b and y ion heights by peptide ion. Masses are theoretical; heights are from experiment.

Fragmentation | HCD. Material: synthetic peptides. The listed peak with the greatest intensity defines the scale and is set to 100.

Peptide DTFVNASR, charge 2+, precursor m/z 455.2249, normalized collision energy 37
175.1190	24	y1
217.0819	18	b2
262.1510	9	y2
273.6534	1	y5++
333.1881	16	y3
347.1876	1	y6++
364.1503	2	b3
447.2310	100	y4
546.2994	83	y5
693.3679	51	y6

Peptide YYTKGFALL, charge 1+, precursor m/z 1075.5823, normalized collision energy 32
245.1860	10	y2
327.1339	89	b2
428.1816	54	b3
556.2766	16	b4
613.2980	66	b5
648.4079	80	y6
749.4556	43	y7
760.3665	75	b6
831.4036	100	b7
912.5189	9	y8
944.4876	77	b8

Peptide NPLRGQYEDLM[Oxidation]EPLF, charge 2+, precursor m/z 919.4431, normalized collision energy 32
166.0863	6	y1
212.1030	4	b2
279.1703	48	y2
325.1870	6	b3
376.2231	100	y3
481.2881	18	b4
505.2657	8	y4
537.2542	40	b9++
538.3096	4	b5
593.7962	16	b10++
666.3682	18	b6
667.3139	12	b11++
731.8352	6	b12++
780.3616	3	b13++
829.4315	16	b7
958.4741	25	b8
1073.5011	97	b9
1186.5851	37	b10
1333.6205	24	b11
1462.6631	52	b12

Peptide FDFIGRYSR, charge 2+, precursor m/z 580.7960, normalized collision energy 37
175.1190	17	y1
262.1510	3	y2
263.1026	30	b2
291.1613	1	y4++
319.6721	3	y5++
376.2141	4	y6++
410.1711	12	b3
425.2143	7	y3
449.7483	100	y7++
507.2618	7	y8++
523.2551	1	b4
638.3369	5	y5
736.3777	3	b6
751.4210	2	y6
898.4894	2	y7
899.4410	1	b7
986.4730	3	b8
1013.5163	1	y8

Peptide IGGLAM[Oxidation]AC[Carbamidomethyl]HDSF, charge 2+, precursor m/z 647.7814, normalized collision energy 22
166.0863	19	y1
171.1128	14	b2
228.1343	30	b3
253.1183	13	y2
341.2183	21	b4
412.2554	18	b5
477.6758	6	y8++
505.2041	17	y4
521.7259	19	b10++
534.2179	9	y9++
559.2908	12	b6
562.7286	29	y10++
565.2419	67	b11++
591.2393	35	y11++
630.3279	18	b7
665.2348	21	y5
736.2719	38	y6
790.3586	7	b8
883.3073	60	y7
927.4175	9	b9
954.3444	100	y8
1042.4445	12	b10
1067.4285	7	y9
1124.4500	21	y10
1129.4764	8	b11
1181.4714	50	y11

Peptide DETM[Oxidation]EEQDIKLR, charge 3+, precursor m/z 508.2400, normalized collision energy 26
175.1190	9	y1
245.0768	35	b2
265.1947	14	y4++
288.2030	3	y2
346.1245	5	b3
386.7374	8	y6++
416.2980	12	y3
451.2587	8	y7++
515.7800	34	y8++
529.3820	4	y4
589.2977	54	y9++
639.8215	100	y10++
644.4090	6	y5
704.3428	6	y11++
772.4676	7	y6
901.5101	2	y7
1030.5527	8	y8